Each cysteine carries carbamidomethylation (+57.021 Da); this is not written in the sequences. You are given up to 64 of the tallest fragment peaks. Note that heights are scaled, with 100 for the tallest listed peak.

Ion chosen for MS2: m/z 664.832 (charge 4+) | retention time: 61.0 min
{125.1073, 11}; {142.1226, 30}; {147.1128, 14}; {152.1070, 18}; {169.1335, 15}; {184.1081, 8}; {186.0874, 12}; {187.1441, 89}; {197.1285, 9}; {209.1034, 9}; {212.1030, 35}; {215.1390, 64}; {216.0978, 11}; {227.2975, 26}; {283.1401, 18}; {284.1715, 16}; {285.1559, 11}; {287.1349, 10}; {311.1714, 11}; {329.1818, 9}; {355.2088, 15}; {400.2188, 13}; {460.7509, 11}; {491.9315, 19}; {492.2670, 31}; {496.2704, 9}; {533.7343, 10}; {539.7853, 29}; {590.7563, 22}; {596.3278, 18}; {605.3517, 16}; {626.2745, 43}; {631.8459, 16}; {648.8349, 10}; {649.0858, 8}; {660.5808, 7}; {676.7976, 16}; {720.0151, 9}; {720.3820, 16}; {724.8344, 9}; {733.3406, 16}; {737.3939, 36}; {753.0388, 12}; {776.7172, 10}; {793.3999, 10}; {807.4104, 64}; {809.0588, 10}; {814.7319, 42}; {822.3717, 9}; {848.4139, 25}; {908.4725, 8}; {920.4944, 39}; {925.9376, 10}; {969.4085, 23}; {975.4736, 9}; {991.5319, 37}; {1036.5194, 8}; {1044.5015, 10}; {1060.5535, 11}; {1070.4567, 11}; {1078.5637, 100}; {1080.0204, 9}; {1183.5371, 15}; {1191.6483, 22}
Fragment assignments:
m/z 147.1128: y1
m/z 184.1081: int. PN-CO
m/z 186.0874: int. NA
m/z 187.1441: a2
m/z 197.1285: b2-H2O
m/z 209.1034: int. AH
m/z 212.1030: int. PN
m/z 215.1390: b2
m/z 216.0978: int. TN
m/z 283.1401: int. PNA
m/z 284.1715: y2
m/z 285.1559: int. NAV
m/z 287.1349: int. TNA
m/z 311.1714: b3-H2O
m/z 329.1818: b3
m/z 355.2088: y3
m/z 400.2188: b4
m/z 460.7509: y8++
m/z 491.9315: y14+++
m/z 492.2670: y4
m/z 496.2704: y9++
m/z 539.7853: y10++
m/z 596.3278: y11++
m/z 605.3517: y5
m/z 631.8459: y12++
m/z 648.8349: precursor-CH4SO++++
m/z 649.0858: precursor-CH4SO++++ iso1
m/z 660.5808: precursor-NH3++++
m/z 720.0151: y20+++
m/z 720.3820: y6
m/z 733.3406: b14++
m/z 737.3939: y14++
m/z 753.0388: y21+++
m/z 776.7172: y22+++
m/z 807.4104: y7
m/z 814.7319: y23+++
m/z 848.4139: y24+++
m/z 920.4944: y8
m/z 925.9376: y17++
m/z 975.4736: y18++
m/z 991.5319: y9
m/z 1060.5535: y10-H2O
m/z 1078.5637: y10
m/z 1183.5371: b11
m/z 1191.6483: y11
Proposed peptides:
#1 LTNAVAHVDDM(ox)PNALSALSDLHAHK: 0.99
Mods: oxidation on M11; Chemical formula: C113H182N34O38S; Cleavages seen: 20 of 24; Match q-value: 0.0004; Protein's organism: Homo sapiens; Residues whose order the peaks leave open: A6-H7, D9-M11, P12-N13

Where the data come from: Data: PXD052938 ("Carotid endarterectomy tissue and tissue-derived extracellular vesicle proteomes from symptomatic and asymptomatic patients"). Organism of origin: Homo sapiens. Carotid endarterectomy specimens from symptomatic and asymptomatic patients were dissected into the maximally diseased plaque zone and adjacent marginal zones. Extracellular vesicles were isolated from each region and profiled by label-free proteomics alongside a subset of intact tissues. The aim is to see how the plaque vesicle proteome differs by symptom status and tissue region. The protease used was trypsin. Spectra were recorded on Orbitrap Exploris 480 using HCD fragmentation.